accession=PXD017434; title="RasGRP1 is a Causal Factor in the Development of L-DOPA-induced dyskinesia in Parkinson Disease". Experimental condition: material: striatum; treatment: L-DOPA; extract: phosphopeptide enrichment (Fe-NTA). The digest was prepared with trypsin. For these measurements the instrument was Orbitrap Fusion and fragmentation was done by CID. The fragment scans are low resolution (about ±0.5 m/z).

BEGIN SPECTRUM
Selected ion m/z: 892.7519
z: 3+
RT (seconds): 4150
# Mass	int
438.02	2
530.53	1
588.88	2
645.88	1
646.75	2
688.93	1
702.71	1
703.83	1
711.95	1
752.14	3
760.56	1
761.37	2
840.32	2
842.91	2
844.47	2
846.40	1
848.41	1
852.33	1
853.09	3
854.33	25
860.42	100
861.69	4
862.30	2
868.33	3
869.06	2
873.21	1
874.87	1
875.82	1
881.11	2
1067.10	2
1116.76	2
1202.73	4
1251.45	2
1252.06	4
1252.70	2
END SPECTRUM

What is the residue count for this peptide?
The peptide has 19 residues.

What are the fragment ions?
761.37 is y6; 1252.06 is b18 2+; 853.09 is y15-H3PO4 2+; 1067.10 is b16-H3PO4 2+; 1202.73 is b18-H3PO4 2+

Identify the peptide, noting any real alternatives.
1. (tmt)-TAK(tmt)DS(ph)DDDDDVTVTVDRDR 0.85
2. (tmt)-T(ph)AK(tmt)DSDDDDDVTVTVDRDR 0.10
These differ only in where the modification sits.

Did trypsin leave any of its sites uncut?
Missed after K3 and R17; count 2.